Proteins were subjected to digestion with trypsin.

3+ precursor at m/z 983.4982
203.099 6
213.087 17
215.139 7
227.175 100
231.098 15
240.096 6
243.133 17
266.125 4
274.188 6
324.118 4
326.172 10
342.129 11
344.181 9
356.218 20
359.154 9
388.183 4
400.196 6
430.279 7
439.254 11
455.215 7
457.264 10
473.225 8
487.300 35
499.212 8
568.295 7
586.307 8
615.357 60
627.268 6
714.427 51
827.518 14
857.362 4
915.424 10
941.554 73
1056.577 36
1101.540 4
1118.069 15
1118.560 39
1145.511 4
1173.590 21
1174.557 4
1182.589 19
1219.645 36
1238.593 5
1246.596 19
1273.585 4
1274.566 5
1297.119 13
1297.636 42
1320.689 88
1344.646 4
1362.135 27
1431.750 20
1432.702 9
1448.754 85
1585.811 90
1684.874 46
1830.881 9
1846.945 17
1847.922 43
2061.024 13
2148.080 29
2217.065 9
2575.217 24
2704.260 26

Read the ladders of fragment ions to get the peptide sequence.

Precursor m/z 983.4982 at 3+ works out to 2947.473 Da neutral mass.

Series: y; read from: C-terminus; start: water plus a proton (19.018):
y2 274.188: +255.170 = perhaps R + V (order unknown)
y? 430.279: +156.091 = perhaps R, or G + V (order unknown)
y? 487.300: +57.021 = G
y? 615.357: +128.057 = Q
y? 714.427: +99.070 = V
y? 827.518: +113.091 = L/I
y? 941.554: +114.036 = N
y? 1056.577: +115.023 = D
y? 1219.645: +163.068 = Y
y? 1320.689: +101.044 = T
y? 1448.754: +128.065 = Q
y? 1585.811: +137.057 = H
y? 1684.874: +99.063 = V
y? 1847.922: +163.048 = Y
y? 2061.024: +213.102 = perhaps N + V (order unknown)
Step from the final y ion to the whole peptide (MH+): 887.46 = an unresolved gap

Starting from a proton (1.007), the b series reads from the N-terminus:
b2 227.175: +226.168 = perhaps L/I + L/I
b3 356.218: +129.043 = E
b4 457.264: +101.046 = T
b5 586.307: +129.043 = E
b? 1101.540: +515.233 = an unresolved gap

b 586.307 plus y 2061.024 differs from the neutral mass plus two protons by 302.16 = an unresolved gap

The steps fix {226.168}ETE{302.16}{213.102}YVHQTYDNLVQG{156.091}{255.170}, where a mass stands for residues that they leave open. Mass does not tell L from I, so L stands for either.

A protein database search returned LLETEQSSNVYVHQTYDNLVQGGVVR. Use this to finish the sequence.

Gap 226.168 -> LL (226.168)
Gap 302.16 -> QSS (302.123)
Gap 213.102 -> NV (213.111)
Gap 156.091 -> GV (156.090)
Gap 255.170 -> VR (255.170)
Peptide mass: 2947.468 Da (calculated).

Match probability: 0.99
Ions assigned:
* 213.087 = internal ET-H2O
* 215.139 = internal LE-CO
* 227.175 = b2
* 231.098 = internal ET
* 243.133 = internal LE
* 266.125 = internal HQ
* 274.188 = y2
* 326.172 = internal LET-H2O
* 344.181 = internal LET
* 356.218 = b3
* 359.154 = internal TEQ
* 388.183 = internal SSNV
* 400.196 = internal YVH
* 430.279 = y4
* 439.254 = b4-H2O
* 457.264 = b4
* 473.225 = internal LETE
* 487.300 = y5
* 568.295 = b5-H2O
* 586.307 = b5
* 615.357 = y6
* 714.427 = y7
* 827.518 = y8
* 941.554 = y9
* 1056.577 = y10
* 1101.540 = b10
* 1118.069 = y20++
* 1173.590 = y21-NH3++
* 1219.645 = y11
* 1246.596 = y22++
* 1297.119 = y23++
* 1320.689 = y12
* 1448.754 = y13
* 1585.811 = y14
* 1684.874 = y15
* 1847.922 = y16
* 2061.024 = y18
* 2148.080 = y19
* 2217.065 = b19-H2O
* 2575.217 = y23-H2O
* 2704.260 = y24-H2O